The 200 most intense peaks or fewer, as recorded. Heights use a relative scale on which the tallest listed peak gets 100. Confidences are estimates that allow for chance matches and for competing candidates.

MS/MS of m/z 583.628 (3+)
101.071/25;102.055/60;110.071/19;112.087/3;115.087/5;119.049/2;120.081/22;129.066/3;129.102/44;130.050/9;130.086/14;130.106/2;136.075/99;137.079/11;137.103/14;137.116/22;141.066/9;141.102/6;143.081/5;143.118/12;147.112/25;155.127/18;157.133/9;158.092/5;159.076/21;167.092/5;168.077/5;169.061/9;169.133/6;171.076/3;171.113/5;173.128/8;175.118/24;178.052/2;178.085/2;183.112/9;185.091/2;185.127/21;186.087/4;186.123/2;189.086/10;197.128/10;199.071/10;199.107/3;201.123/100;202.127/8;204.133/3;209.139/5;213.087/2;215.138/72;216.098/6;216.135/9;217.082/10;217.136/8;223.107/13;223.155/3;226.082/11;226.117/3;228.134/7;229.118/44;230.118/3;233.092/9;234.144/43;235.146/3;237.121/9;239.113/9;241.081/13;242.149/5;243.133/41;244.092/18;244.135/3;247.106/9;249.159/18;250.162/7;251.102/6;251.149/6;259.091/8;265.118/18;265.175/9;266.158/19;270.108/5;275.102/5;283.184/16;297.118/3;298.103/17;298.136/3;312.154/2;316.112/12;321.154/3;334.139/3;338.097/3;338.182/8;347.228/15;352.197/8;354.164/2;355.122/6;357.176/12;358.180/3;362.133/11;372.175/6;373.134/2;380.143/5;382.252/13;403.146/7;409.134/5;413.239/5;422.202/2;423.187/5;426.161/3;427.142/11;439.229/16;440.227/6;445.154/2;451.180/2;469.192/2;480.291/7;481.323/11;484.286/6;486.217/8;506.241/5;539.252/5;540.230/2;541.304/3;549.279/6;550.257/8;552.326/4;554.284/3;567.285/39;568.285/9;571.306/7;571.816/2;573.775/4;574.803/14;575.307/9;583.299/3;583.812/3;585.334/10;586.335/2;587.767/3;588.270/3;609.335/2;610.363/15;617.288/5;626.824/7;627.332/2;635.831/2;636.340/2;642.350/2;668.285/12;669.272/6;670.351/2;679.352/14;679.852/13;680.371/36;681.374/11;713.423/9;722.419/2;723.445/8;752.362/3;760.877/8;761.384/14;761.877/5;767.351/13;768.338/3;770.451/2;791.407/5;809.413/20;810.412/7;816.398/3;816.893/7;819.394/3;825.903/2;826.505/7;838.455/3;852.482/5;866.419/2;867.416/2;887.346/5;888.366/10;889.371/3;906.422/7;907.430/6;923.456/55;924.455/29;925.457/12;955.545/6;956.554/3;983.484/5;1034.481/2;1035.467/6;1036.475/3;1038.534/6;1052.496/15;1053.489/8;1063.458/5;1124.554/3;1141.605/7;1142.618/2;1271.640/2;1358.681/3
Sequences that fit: {"VEYSEE(cam)ELKTHISK": 0.70, "VEYSEEE(cam)LKTHISK": 0.15, "VEYSE(cam)EELKTHISK": 0.05}
Localization is not certain.
Protein match: X-ray repair cross-complementing protein 6 (XRCC6, P12956); Organism: Homo sapiens; Observed mass: 1747.862 Da
Ions assigned for the leading candidate:
m/z 102.055: imm(E)
m/z 110.071: imm(H)
m/z 129.102: y1-18
m/z 130.086: y1-17
m/z 130.106: y1-18 iso1
m/z 136.075: imm(Y)
m/z 137.079: imm(Y) iso1
m/z 147.112: y1
m/z 201.123: a2
m/z 202.127: a2 iso1
m/z 216.135: y2-18
m/z 229.118: b2
m/z 234.144: y2
m/z 235.146: y2 iso1
m/z 338.182: internal HIS
m/z 347.228: y3
m/z 352.197: internal THI
m/z 362.133: internal EYS-18
m/z 380.143: internal EYS
m/z 403.146: internal SEE(cam)
m/z 427.142: internal EE(cam)E-18
m/z 439.229: internal THIS
m/z 445.154: internal EE(cam)E
m/z 480.291: internal LKTH
m/z 484.286: y4
m/z 571.306: y9^2
m/z 573.775: b9-18^2
m/z 585.334: y5
m/z 586.335: y5 iso1
m/z 626.824: y10-18^2
m/z 635.831: y10^2
m/z 670.351: y11-18^2
m/z 679.352: y11^2
m/z 679.852: y11^2 iso1
m/z 713.423: y6
m/z 752.362: y12-17^2
m/z 760.877: y12^2
m/z 816.398: y13-18^2
m/z 816.893: y13-17^2
m/z 826.505: y7
m/z 955.545: y8
m/z 956.554: y8 iso1
m/z 1141.605: y9
m/z 1142.618: y9 iso1

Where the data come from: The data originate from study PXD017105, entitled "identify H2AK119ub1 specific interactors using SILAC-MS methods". Species sampled: Homo sapiens. SILAC-labelled 293T nuclear extract; pull-down with biotinylated H2A or H2AK119ub1 mononucleosomes on streptavidin beads; light and heavy eluates combined, in-gel digested; nano-LC-MS/MS on Easy nLC 1000 with Q Exactive. Conditions of this sample: strain: HEK293T; material: nuclear extract pull-down; extract: mononucleosome pull-down, in-gel digest; bait: H2AK119ub1 mononucleosome and unmodified H2A mononucleosome mixed. The sample was digested using trypsin. The fragmentation method was HCD, and the measurements were made on Q Exactive.